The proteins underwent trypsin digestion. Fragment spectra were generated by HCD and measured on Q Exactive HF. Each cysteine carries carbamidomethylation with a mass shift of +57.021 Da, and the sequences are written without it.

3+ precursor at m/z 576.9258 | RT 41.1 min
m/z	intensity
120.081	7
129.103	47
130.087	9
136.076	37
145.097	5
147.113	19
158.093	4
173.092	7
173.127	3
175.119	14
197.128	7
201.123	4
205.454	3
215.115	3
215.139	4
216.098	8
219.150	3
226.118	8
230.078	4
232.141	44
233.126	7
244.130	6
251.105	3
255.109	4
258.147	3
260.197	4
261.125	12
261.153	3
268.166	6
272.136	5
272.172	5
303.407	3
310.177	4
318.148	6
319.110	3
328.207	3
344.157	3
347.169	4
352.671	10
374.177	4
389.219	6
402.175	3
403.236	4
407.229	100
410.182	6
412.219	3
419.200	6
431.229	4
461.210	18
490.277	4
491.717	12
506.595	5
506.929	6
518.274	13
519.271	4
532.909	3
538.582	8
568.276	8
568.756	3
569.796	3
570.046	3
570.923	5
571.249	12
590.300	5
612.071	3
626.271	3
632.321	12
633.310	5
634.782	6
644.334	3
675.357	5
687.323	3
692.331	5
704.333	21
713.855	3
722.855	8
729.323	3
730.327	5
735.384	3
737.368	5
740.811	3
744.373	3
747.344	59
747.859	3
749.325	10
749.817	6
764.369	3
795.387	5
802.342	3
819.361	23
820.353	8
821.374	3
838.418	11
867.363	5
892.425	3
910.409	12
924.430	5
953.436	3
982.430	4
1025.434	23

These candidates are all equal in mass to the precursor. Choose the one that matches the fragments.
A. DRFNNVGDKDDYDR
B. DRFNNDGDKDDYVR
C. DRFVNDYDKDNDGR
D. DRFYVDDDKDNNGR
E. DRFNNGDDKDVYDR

DRFVNDYDKDNDGR, choice C.

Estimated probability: 99%
Ion assignments:
175.119,y1+
232.141,y2+
347.169,y3+
461.210,y4+
704.333,y6+
352.671,y6++
819.361,y7+
410.182,y7++
982.430,y8+
491.717,y8++
729.323,y12++
538.582,y13+++
272.136,b2+
419.200,b3+
518.274,b4+
632.321,b5+
747.344,b6+
374.177,b6++
910.409,b7+
1025.434,b8+
634.782,b10++
749.325,b12++
158.093,y1-NH3+
215.115,y2-NH3+
344.157,y6-NH3++
802.342,y7-NH3+
255.109,b2-NH3+
402.175,b3-NH3+
730.327,b6-NH3+
568.756,b9-NH3++
626.271,b10-NH3++
740.811,b12-NH3++
490.277,a4+
570.923,p-H2O+++
571.249,p-NH3+++
230.078,internal-ND
244.130,internal-DK
120.081,imm F
136.076,imm Y